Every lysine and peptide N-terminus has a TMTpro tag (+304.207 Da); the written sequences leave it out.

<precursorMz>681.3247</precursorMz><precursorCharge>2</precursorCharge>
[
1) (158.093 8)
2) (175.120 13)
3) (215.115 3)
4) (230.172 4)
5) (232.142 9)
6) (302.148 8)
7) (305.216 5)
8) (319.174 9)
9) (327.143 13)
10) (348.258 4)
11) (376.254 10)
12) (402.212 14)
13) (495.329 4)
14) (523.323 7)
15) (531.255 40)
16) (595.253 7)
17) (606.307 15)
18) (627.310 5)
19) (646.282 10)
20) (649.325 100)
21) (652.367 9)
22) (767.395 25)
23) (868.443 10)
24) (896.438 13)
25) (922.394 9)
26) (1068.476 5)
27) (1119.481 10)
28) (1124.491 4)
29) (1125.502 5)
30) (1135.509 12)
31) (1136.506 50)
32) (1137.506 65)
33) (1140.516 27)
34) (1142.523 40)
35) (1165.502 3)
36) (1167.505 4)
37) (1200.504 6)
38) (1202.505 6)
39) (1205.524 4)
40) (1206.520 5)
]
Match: AFEDEM[Oxidation]SGR (99%)
Calculated mass: 1360.6254 Da
Precursor error: +7.0 ppm
Explained intensity: 53%
Bond coverage: 8 of 8
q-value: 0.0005
Source protein: Spectrin beta chain, non-erythrocytic 1 (Sptbn1, Q62261)
Measured neutral mass: 1360.635 Da
Peak labels:
y1	175.120
y2	232.142
y3	319.174
y5	595.253
b1	376.254
b2	523.323
b3	652.367
b4	767.395
b5	896.438
y1-NH3	158.093
y2-NH3	215.115
y3-NH3	302.148
y4-CH4SO	402.212
y5-CH4SO	531.255
y6-CH4SO	646.282
y8-CH4SO	922.394
a1	348.258
a2	495.329
a5	868.443
p-CH4SO²⁺	649.325
tag ion	305.216

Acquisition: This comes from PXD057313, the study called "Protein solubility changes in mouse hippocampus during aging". Source organism: Mus musculus. Sample details: run type: fraction series; material: hippocampus; fraction: 20. Proteins were proteolysed with trypsin. The fragmentation method was HCD, and the measurements were made on Orbitrap Exploris 480.